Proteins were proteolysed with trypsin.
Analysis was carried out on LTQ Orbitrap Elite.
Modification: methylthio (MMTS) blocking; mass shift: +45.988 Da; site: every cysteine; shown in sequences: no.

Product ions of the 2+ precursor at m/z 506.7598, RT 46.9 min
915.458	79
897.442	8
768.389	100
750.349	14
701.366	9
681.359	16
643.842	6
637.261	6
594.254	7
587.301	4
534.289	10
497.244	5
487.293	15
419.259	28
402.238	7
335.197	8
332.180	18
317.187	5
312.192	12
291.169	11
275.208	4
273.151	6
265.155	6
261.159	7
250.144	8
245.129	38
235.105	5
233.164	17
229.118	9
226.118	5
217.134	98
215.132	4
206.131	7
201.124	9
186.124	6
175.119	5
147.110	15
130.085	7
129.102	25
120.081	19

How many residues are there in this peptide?
9 residues.

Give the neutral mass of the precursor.
1011.505 Da, obtained as 2 × (m/z − 1.00728).

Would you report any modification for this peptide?
No, none.

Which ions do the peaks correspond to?
275.208 -> y2, 419.259 -> y4, 534.289 -> y5, 681.359 -> y6, 768.389 -> y7, 915.458 -> y8, 245.129 -> b2, 594.254 -> b5, 129.102 -> y1-H2O, 130.085 -> y1-NH3, 402.238 -> y4-NH3, 332.180 -> y6-H2O++, 897.442 -> y8-H2O, 217.134 -> a2, 186.124 -> internal GK, 120.081 -> Imm-F

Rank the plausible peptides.
PFSFDSGKK
Assignment confidence: firm, 99%
Other contenders: none found